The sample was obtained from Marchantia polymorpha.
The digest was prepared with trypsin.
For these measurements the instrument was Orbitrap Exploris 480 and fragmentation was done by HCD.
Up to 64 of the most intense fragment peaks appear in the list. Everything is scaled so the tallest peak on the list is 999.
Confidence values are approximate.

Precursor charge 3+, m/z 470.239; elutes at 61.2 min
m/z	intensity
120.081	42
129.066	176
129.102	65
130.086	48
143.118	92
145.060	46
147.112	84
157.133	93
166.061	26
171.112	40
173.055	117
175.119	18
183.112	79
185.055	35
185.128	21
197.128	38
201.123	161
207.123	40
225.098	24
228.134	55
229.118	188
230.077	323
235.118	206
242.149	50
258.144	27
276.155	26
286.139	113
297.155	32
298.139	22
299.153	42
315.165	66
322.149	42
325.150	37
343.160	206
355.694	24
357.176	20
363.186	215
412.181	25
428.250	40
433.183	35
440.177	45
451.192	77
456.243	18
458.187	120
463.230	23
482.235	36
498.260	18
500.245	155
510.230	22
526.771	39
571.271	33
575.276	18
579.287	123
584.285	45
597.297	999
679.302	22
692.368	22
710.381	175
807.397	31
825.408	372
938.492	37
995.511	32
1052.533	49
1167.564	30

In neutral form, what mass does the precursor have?
It is 1407.695 Da, since (m/z − 1.00728) × 3 gives that value.

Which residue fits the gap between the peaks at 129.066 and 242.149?
The step is 113.083; leucine or isoleucine (L/I) has residue mass 113.084 and matches it.

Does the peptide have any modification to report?
No reportable modification.

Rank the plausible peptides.
GALDGGLDIPHSEK
Certainty: 99%
Alternative assignments: none in contention

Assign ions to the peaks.
129.066 → b2+
129.102 → y1-H2O+
130.086 → y1-NH3+
143.118 → internal GL-CO
145.060 → internal DG-CO
147.112 → y1+
157.133 → internal AL-CO
171.112 → internal GL
173.055 → internal DG
185.128 → internal AL
201.123 → internal LD-CO
207.123 → internal PH-CO
225.098 → internal HS
228.134 → internal GGL
229.118 → internal LD
230.077 → internal DGG
235.118 → internal PH
242.149 → b3+
258.144 → y2-H2O+
276.155 → y2+
286.139 → internal LDG
299.153 → y5++
322.149 → internal PHS
343.160 → internal LDGG
355.694 → y6++
357.176 → b4+
363.186 → y3+
451.192 → internal PHSE
463.230 → internal DIPH
482.235 → y4-H2O+
498.260 → y9++
500.245 → y4+
526.771 → y10++
575.276 → y11-H2O++
579.287 → y5-H2O+
584.285 → y11++
597.297 → y5+
692.368 → y6-H2O+
710.381 → y6+
807.397 → y7-H2O+
825.408 → y7+
938.492 → y8+
995.511 → y9+
1052.533 → y10+
1167.564 → y11+

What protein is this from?
Large ribosomal subunit protein uL18 C-terminal eukaryotes domain-containing protein (AXG93_406s1560, A0A176VBC0), residues 188 to 201; number of other genes with the same peptide: 1.

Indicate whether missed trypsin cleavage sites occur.
The peptide contains none.

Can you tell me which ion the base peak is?
Assignment for m/z 597.297: y5+, i.e. the last 5 residues (PHSEK), charge 1+.

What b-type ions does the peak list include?
b2, b3 and b4.